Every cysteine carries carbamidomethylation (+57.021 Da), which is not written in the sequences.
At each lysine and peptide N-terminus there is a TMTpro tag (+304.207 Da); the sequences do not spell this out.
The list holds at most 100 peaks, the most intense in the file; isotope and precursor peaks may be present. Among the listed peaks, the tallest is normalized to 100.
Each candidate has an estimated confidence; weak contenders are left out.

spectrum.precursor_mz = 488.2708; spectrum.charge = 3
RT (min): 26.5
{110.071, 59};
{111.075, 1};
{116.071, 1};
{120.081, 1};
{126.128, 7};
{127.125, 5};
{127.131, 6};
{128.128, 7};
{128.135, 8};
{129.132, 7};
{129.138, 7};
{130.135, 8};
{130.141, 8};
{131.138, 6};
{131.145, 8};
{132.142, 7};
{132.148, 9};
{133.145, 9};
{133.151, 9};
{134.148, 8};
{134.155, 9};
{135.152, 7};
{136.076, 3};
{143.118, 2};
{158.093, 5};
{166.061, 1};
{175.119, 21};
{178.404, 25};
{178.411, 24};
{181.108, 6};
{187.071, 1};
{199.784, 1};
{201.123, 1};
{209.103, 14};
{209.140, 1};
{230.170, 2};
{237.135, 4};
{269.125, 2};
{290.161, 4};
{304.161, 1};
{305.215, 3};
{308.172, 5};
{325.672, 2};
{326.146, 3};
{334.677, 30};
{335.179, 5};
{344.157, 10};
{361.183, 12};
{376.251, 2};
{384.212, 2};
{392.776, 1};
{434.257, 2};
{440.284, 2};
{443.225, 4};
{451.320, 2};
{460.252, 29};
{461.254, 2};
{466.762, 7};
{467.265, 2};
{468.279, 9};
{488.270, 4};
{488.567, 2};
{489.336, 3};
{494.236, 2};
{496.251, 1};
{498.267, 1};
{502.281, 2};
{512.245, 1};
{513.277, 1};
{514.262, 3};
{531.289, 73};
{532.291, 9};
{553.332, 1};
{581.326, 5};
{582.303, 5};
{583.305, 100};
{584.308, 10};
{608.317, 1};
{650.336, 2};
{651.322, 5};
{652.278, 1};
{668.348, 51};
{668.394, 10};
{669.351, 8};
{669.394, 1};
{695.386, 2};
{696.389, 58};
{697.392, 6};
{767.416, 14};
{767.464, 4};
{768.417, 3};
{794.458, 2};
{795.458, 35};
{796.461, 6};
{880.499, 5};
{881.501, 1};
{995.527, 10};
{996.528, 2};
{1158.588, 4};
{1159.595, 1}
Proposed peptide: YDIVHAVGER (very strong)
PTMs: only the fixed ones
Monoisotopic mass: 1461.7901 Da
Mass error: +0.3 ppm
Explained intensity: 88%
Cleavages seen: 9 of 9
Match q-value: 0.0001
Protein match: Uncharacterized protein KIAA1671 (KIAA1671, Q9BY89)
Position in protein: 733-742
Species: Homo sapiens
Neutral mass: 1461.791 Da
Order taken from the database: none
Fragment assignments:
  583.31 b2
  531.29 y5
  110.07 Imm-H
  696.39 b3
  668.35 y6
  795.46 b4
  334.68 y6 2+
  460.25 y4
  175.12 y1
  209.10 int. HA
  767.42 y7
  361.18 y3
  995.53 y9
  584.31 b2 isotope
  668.39 a3
  344.16 y3-NH3
  133.15 tag reporter
  132.15 tag reporter
  532.29 y5 isotope
  133.15 tag reporter
  134.16 tag reporter
  468.28 b1
  130.14 tag reporter
  669.35 y6 isotope
  134.15 tag reporter
  130.14 tag reporter
  128.14 tag reporter
  131.15 tag reporter
  129.14 tag reporter
  135.15 tag reporter
  466.76 b5 2+
  126.13 tag reporter
  132.14 tag reporter
  128.13 tag reporter
  129.13 tag reporter
  131.14 tag reporter
  697.39 b3 isotope
  127.13 tag reporter
  181.11 int. HA-CO
  796.46 b4 isotope
  651.32 y6-NH3
  880.50 y8
  127.13 tag reporter
  158.09 y1-NH3
  308.17 int. VHA
  335.18 y6 2+ isotope
  443.23 y4-NH3
  237.14 int. VH
  488.27 prec 3+
  767.46 a4
  514.26 y5-NH3
  768.42 y7 isotope
  136.08 Imm-Y
  305.22 intact tag
  440.28 a1
  461.25 y4 isotope
  996.53 y9 isotope
  384.21 y7 2+
  325.67 y6-H2O 2+
  502.28 b6 2+
  467.27 b5 2+ isotope
  650.34 y6-H2O
  498.27 y9 2+
  111.08 Imm-H isotope
  187.07 int. GE
  669.39 a3 isotope
  513.28 y5-H2O
  209.14 int. VH-CO
  881.50 y8 isotope
  304.16 y2

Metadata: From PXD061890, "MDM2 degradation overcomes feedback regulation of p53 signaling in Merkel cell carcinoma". Taxon: Homo sapiens. The proteins underwent trypsin digestion. Instrument and fragmentation method: Orbitrap Fusion Lumos, HCD.